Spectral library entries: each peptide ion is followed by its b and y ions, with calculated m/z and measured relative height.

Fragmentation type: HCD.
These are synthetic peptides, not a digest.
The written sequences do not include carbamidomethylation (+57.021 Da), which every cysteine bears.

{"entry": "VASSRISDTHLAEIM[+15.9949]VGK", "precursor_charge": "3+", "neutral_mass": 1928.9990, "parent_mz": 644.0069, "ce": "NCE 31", "mz": [147.1128,171.1128,204.1343,258.1448,303.2027,450.2381,501.2780,507.2761,527.7675,557.7999,563.3221,584.3094,619.8280,684.3493,692.3647,701.3940,740.8914,763.4019,814.4091,816.4210,863.9432,876.4859,880.4540,892.4540,915.9725,917.4687,1054.5276,1167.6117], "intensity": [0.140,0.080,0.280,0.020,0.150,0.090,0.020,0.150,0.800,0.420,0.100,0.340,0.280,0.620,0.160,0.020,0.240,0.560,0.270,1.000,0.060,0.440,0.050,0.060,0.090,0.540,0.110,0.020], "ann": ["y1","b2","y2","b3","y3","y4","b5","y9++","b10++","y10++","y5","b11++","b12++","b13++","y6","b7","b14++","y7","b15++","b8","b16++","y8","y16++","b17++","y17++","b9","b10","b11"]}

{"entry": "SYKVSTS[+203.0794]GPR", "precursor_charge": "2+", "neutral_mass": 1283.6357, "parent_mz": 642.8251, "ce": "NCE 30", "mz": [251.1026,272.1717,329.1932,379.1976,478.2660,517.7775,565.2980,619.3046,666.3457,720.3522,807.3843,906.4527,1034.5476], "intensity": [0.130,0.020,0.080,0.160,0.550,0.270,0.060,0.070,0.030,0.140,0.990,1.000,0.290], "ann": ["b2","y2","y3","b3","b4","y8++","b5","y4","b6","y5","y6","y7","y8"]}

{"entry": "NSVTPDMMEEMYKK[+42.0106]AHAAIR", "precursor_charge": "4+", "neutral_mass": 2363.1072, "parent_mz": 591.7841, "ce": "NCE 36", "mz": [175.1190,202.0822,288.2030,301.1506,359.2401,404.7430,430.2773,468.7905,550.3222,567.3362,615.8424,622.6284,638.3733,654.9793,680.3637,744.8850,808.4788,810.4053,875.9255,933.4390,936.5737,981.9653,1099.6371,1230.6776,1359.7202], "intensity": [0.470,0.420,0.060,0.370,0.260,0.080,0.480,0.400,0.430,0.670,0.290,0.100,1.000,0.460,0.390,0.630,0.960,0.590,0.440,0.630,0.540,0.210,0.390,0.100,0.100], "ann": ["y1","b2","y2","b3","y3","y7++","y4","y8++","y9++","y5","y10++","y15+++","y6","y16+++","y11++","y12++","y7","y13++","y14++","y15++","y8","y16++","y9","y10","y11"]}

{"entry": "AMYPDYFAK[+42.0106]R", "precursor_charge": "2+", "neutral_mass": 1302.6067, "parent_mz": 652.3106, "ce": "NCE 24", "mz": [175.1190,203.0849,345.2245,366.1482,416.2616,469.7402,551.2719,563.3300,726.3933,741.2913,841.4203,938.4730,1101.5364], "intensity": [0.020,0.300,0.020,0.140,0.050,0.860,0.880,0.090,0.110,0.010,0.100,1.000,0.140], "ann": ["y1","b2","y2","b3","y3","y7++","y8++","y4","y5","b6","y6","y7","y8"]}